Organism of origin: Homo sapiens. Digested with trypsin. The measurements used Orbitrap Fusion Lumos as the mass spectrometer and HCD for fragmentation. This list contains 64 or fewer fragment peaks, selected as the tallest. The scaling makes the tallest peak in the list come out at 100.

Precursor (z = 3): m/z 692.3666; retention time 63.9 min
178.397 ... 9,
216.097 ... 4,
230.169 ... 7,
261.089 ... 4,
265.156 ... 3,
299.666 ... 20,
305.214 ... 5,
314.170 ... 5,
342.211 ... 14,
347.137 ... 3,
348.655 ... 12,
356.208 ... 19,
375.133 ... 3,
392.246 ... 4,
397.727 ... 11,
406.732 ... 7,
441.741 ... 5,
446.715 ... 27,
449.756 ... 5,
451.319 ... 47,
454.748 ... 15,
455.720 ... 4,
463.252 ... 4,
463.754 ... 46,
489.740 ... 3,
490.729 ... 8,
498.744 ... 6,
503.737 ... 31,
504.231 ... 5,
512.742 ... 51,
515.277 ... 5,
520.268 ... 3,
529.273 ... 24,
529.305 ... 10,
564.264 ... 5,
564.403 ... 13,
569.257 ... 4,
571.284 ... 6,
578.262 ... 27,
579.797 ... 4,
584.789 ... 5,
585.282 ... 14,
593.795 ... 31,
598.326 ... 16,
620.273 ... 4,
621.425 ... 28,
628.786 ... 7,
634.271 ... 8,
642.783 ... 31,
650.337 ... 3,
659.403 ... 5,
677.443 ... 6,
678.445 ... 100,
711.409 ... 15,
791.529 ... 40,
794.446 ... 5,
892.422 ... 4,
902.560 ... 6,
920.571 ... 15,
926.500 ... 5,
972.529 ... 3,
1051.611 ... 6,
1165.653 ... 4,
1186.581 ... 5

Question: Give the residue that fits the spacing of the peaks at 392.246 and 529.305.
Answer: The spacing comes out at 137.059. That corresponds to histidine (H), residue mass 137.059.

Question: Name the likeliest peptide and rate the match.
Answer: [+304.2071]-SHS[+79.9663]ITNMEIGGLK[+304.2071] - confident

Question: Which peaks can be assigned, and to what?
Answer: 216.097 (int. TN), 261.089 (int. ME), 265.156 (b2 2+), 299.666 (b3-H3PO4 2+), 305.214 (intact tag), 347.137 (int. TNM), 348.655 (b3 2+), 356.208 (b4-H3PO4 2+), 375.133 (int. NME), 392.246 (b1), 406.732 (b5-H3PO4 2+), 446.715 (b5-H2O 2+), 451.319 (y1), 455.720 (b5 2+), 463.754 (b6-H3PO4 2+), 503.737 (b6-H2O 2+), 504.231 (b6-NH3 2+), 512.742 (b6 2+), 529.273 (b7-H3PO4 2+), 529.305 (b2), 564.403 (y2), 569.257 (b7-H2O 2+), 578.262 (b7 2+), 593.795 (b8-H3PO4 2+), 598.326 (b3-H3PO4), 621.425 (y3), 634.271 (b8-NH3 2+), 642.783 (b8 2+), 650.337 (b9-H3PO4 2+), 678.445 (y4), 711.409 (b4-H3PO4), 791.529 (y5), 892.422 (b5-H2O), 902.560 (y6-H2O), 920.571 (y6), 926.500 (b6-H3PO4), 1051.611 (y7), 1165.653 (y8), 1186.581 (b8-H3PO4)

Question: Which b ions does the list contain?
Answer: b1, b2, b3, b5, b6, b7 and b8.

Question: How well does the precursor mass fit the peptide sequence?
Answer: With a calculated m/z of 692.3666, the error comes to 0.0 ppm.

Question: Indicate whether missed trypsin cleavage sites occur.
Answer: None were missed.

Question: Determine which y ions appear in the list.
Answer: y1, y2, y3, y4, y5, y6, y7 and y8.